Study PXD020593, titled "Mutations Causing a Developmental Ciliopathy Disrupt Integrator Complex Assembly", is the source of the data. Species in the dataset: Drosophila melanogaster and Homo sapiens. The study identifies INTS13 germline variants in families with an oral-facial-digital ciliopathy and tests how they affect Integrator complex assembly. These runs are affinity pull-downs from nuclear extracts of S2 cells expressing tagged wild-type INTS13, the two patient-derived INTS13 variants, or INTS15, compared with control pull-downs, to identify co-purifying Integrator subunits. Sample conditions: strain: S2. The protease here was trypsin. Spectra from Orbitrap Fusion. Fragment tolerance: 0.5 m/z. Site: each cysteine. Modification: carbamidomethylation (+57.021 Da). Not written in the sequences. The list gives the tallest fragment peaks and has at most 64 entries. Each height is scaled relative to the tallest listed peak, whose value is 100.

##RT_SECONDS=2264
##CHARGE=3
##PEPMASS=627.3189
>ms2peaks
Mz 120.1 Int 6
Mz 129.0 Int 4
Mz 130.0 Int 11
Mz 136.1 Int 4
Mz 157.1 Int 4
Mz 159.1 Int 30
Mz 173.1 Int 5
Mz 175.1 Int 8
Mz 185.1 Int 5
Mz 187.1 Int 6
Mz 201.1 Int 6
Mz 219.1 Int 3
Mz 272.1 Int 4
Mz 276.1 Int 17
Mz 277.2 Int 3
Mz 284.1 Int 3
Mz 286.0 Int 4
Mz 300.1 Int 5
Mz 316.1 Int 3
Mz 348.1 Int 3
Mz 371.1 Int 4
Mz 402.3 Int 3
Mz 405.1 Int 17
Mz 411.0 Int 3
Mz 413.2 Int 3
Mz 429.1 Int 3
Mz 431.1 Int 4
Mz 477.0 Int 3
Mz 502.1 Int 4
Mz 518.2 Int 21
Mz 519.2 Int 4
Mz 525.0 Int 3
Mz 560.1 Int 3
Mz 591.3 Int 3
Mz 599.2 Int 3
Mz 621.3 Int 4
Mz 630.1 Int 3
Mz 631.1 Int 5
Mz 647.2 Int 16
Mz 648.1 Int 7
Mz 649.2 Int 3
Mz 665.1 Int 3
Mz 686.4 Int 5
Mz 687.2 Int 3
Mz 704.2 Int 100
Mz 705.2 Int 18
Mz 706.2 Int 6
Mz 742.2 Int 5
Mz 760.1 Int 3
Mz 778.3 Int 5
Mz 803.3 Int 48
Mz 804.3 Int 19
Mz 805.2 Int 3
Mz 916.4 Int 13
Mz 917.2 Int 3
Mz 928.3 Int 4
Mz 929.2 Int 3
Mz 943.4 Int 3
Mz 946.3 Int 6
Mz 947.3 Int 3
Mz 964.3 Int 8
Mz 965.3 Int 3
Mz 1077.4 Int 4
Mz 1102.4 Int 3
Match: LSTEAFEWLVGEIETR (99%)
PTMs: none; Formula: C85H130N20O28; Calculated monoisotopic mass: 1878.9363 Da; Precursor error: -0.8 ppm; Share of listed intensity explained: 72%; Measured neutral mass: 1878.935 Da; Residues whose order the peaks leave open: L1-S2, T3-E4, F6-E7
Peaks accounted for:
120.1  Imm-F
157.1  y1-H2O
159.1  Imm-W
173.1  a2
175.1  y1
201.1  b2
276.1  y2
284.1  b3-H2O
405.1  y3
413.2  b4-H2O
431.1  b4
502.1  b5
518.2  y4
519.2  y4 13C
647.2  y5
648.1  y5 13C
704.2  y6
705.2  y6 13C
778.3  b7
803.3  y7
804.3  y7 13C
916.4  y8
917.2  y8 13C
964.3  b8
965.3  b8 13C
1077.4  b9
1102.4  y9